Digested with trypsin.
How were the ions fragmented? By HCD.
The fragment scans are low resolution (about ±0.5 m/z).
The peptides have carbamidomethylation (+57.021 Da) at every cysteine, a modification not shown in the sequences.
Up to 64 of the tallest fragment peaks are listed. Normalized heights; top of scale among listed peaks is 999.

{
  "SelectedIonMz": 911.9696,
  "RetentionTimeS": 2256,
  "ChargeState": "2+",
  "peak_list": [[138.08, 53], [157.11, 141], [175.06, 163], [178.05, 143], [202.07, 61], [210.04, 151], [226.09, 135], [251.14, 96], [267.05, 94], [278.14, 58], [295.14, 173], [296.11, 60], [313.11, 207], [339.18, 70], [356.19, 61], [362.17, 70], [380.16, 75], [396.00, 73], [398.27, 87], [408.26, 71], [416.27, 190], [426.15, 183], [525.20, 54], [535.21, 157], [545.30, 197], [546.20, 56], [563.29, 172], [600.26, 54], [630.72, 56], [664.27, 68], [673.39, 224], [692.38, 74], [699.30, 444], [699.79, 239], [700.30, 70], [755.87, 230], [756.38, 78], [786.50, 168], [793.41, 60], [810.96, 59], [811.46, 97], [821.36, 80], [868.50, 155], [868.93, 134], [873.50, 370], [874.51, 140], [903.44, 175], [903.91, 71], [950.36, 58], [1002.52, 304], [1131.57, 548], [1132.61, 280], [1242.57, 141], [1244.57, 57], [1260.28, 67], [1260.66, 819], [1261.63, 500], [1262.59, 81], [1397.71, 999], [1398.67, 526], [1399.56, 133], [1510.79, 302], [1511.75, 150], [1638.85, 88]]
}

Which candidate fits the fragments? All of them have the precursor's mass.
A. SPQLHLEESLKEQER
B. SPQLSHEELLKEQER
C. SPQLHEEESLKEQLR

Option C. For the b and y ions, the match counts are 13 for A, 10 for B and 22 for C.

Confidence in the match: almost certain
Fragment matches: a(2) or y(1)-H2O at 157.11 | y(1) at 175.06 | b(3)-H2O at 295.14 | b(3) at 313.11 | a(4) or y(3)-H2O at 398.27 | b(4)-H2O at 408.26 | y(3) at 416.27 | b(4) at 426.15 | a(5) at 535.21 | y(4) or b(5)-H2O at 545.30 | b(5) at 563.29 | a(6) at 664.27 | y(5) at 673.39 | b(6) at 692.38 | y(11) 2+ at 699.30 | y(12) 2+ at 755.87 | y(6) at 786.50 | a(7) at 793.41 | y(13)-H2O 2+ at 810.96 | b(7) at 821.36 | y(14) 2+ at 868.50 | y(7) at 873.50 | y(7) M+1 at 874.51 | b(8) at 950.36 | y(8) at 1002.52 | y(9) at 1131.57 | y(9) M+1 at 1132.61 | y(10)-H2O at 1242.57 | y(10) at 1260.66 | y(10) M+1 at 1261.63 | y(11) at 1397.71 | y(11) M+1 at 1398.67 | y(12) at 1510.79 | y(12) M+1 at 1511.75 | y(13) at 1638.85